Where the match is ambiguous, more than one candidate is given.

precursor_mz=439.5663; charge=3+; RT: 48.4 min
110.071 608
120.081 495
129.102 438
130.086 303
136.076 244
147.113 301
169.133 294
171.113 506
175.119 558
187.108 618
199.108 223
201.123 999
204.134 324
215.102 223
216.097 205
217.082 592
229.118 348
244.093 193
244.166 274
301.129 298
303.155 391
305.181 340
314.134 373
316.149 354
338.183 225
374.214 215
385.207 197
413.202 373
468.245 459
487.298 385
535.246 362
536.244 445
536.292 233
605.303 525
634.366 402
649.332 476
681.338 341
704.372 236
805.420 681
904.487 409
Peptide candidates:
#1 PTDVVTVHYTGK	confident
Theoretical neutral mass: 1315.6772 Da | Error: -0.1 ppm | Share of listed intensity explained: 66% | Cleavages seen: 10 of 11 | Residues whose order the peaks leave open: P1-T2
What each peak is:
110.071 608 H immonium
120.081 495 unknown
129.102 438 y1-H2O
130.086 303 y1-NH3
136.076 244 Y immonium
147.113 301 y1
169.133 294 unknown
171.113 506 a2
175.119 558 unknown
187.108 618 y2-NH3
199.108 223 b2
201.123 999 int(VT)
204.134 324 y2
215.102 223 int(DV)
216.097 205 unknown
217.082 592 int(TD)
229.118 348 unknown
244.093 193 unknown
244.166 274 unknown
301.129 298 int(HY)
303.155 391 y5(2+)
305.181 340 y3
314.134 373 b3
316.149 354 int(TDV)
338.183 225 int(TVH)
374.214 215 unknown
385.207 197 a4
413.202 373 b4
468.245 459 y4
487.298 385 unknown
535.246 362 unknown
536.244 445 unknown
536.292 233 unknown
605.303 525 y5
634.366 402 unknown
649.332 476 unknown
681.338 341 unknown
704.372 236 y6
805.420 681 y7
904.487 409 y8

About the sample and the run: Cleavage enzyme: trypsin. These spectra were measured on Q Exactive HF.